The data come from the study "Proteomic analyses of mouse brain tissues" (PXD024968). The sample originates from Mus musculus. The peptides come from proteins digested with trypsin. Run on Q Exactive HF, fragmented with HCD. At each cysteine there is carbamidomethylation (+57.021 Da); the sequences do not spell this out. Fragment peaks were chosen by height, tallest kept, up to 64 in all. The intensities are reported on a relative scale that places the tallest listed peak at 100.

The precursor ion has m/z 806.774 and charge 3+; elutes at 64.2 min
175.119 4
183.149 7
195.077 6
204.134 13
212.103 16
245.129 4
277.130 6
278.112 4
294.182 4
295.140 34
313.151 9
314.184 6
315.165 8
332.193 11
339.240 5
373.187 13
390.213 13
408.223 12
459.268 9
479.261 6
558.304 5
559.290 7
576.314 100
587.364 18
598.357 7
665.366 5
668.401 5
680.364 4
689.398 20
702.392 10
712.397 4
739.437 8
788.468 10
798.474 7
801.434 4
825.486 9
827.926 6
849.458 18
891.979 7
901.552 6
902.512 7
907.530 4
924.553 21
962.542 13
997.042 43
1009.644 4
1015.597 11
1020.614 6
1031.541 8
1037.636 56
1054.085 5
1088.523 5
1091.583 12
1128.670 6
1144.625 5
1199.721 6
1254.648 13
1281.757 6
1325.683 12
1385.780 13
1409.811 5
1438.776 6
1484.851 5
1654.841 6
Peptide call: NPTIPLKSELAYEIFDKGQVR (0.99)
Monoisotopic mass: 2417.2955 Da; Explained intensity: 38%; Backbone bonds with an ion: 15 of 20; Residues the ladder does not order: N1-P2, P5-L6, S8-E9, G18-V20
Assigned peaks:
y1	175.119
b2-NH3	195.077
b2	212.103
y5 2+	294.182
b3-H2O	295.140
b3	313.151
internal KGQ	314.184
internal PLK	339.240
b4-H2O	408.223
y4	459.268
y5	587.364
internal PLKSEL	668.401
y6	702.392
y14 2+	827.926
y7	849.458
y15 2+	891.979
y8	962.542
y17 2+	997.042
y9	1091.583
y10	1254.648
y11	1325.683
y12	1438.776
y14	1654.841